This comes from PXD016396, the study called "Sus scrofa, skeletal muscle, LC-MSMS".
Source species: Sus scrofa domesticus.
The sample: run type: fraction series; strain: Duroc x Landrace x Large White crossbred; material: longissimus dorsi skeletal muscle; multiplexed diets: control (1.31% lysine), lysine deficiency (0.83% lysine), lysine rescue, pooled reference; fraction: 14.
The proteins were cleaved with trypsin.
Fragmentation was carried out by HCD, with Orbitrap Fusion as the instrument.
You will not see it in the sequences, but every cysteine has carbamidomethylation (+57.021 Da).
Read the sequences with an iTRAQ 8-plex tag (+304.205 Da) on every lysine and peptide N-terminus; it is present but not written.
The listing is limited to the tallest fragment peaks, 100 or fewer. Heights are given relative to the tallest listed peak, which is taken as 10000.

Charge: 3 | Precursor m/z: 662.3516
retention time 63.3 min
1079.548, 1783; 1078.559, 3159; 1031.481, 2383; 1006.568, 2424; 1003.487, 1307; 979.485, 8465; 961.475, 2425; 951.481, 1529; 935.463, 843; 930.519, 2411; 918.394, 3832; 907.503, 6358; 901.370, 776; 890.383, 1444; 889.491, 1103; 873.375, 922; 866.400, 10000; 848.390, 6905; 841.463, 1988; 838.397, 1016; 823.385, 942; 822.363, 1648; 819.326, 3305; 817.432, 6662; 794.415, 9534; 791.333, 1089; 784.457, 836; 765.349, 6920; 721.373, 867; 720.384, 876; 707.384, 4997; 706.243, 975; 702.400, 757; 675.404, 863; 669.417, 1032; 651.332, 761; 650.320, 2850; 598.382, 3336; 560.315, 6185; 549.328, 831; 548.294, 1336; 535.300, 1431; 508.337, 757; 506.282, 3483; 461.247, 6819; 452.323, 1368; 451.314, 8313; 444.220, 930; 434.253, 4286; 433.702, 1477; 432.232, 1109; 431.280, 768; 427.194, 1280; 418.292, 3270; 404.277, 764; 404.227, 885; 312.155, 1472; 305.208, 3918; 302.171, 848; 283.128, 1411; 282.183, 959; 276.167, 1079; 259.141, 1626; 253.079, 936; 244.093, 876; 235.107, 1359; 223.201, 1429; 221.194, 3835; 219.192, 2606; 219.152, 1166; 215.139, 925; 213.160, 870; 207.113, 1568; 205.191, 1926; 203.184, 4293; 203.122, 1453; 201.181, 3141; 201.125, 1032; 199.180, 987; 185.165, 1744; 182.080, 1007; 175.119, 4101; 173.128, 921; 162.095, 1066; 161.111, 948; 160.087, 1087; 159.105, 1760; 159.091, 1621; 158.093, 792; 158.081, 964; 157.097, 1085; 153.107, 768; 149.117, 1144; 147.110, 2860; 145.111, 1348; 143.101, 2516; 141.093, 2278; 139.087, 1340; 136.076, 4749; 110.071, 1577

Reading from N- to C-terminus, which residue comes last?
The residue is arginine (R).

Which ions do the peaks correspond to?
157.097 = int VG, 158.093 = y1-NH3, 173.128 = int LS-CO, 175.119 = y1, 185.165 = int LV-CO, 201.125 = int LS, 207.113 = int SF-CO, 213.160 = int LV, 215.139 = int TL, 235.107 = int SF, 259.141 = y2-NH3, 276.167 = y2, 404.227 = y3, 434.253 = b1, 444.220 = y4-NH3, 461.247 = y4, 535.300 = b2, 560.315 = y5, 650.320 = b3, 707.384 = y6, 765.349 = b4, 794.415 = y7, 848.390 = b5-H2O, 866.400 = b5, 889.491 = y8-H2O, 907.503 = y8, 961.475 = b6-H2O, 979.485 = b6, 1006.568 = y9, 1078.559 = b7

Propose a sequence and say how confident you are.
ETDDTLVLSFVGQTR (99%)